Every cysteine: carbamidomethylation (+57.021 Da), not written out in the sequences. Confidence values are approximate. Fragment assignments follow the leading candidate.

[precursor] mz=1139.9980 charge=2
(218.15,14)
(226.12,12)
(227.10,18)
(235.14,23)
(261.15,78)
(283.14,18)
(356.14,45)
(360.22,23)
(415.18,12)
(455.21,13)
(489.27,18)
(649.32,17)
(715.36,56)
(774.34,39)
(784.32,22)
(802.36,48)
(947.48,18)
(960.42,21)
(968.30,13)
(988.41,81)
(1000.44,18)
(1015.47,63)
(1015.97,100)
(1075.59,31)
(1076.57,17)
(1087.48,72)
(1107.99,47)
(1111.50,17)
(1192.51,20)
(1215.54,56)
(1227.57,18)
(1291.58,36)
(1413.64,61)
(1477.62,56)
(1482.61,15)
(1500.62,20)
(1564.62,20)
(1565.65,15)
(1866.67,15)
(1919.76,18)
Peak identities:
ion	m/z
int. PE	227.10
a2	235.14
y2	261.15
int. PEE	356.14
y3	360.22
int. VEDA	415.18
int. PEEV	455.21
y4	489.27
y6	715.36
b7-H2O	784.32
a8	960.42
b8	988.41
b9	1087.48
p-CH4SO++	1107.99
y10	1192.51
b10	1215.54
y11-CH4SO	1227.57
y11	1291.58
b13-CH4SO	1500.62
b13	1564.62
b16	1919.76
Possible identities:
* YVEDASHWVQM[Oxidation]DSPEEVNK (90%)
Precursor mass error: -1.5 ppm
Bonds covered: 7 of 18
Protein match: EPHX4 (MEDL_55303, A0A8S3ULQ1)
Residues: 302-320
Organism: Mytilus edulis
Precursor neutral mass: 2277.981 Da
Order not fixed by the main ion series: Y1-W8, M11-S13, P14-E15, N18-K19

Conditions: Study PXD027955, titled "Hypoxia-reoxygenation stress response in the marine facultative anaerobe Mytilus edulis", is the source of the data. In terms of species, the sample is from Mytilus edulis. Sample conditions: material: digestive gland mitochondria; extract: phosphoprotein enrichment; treatment: hypoxia-reoxygenation (10 min anoxia, 15 min reoxygenation). The proteins were cleaved with trypsin. Spectra were acquired on Q Exactive.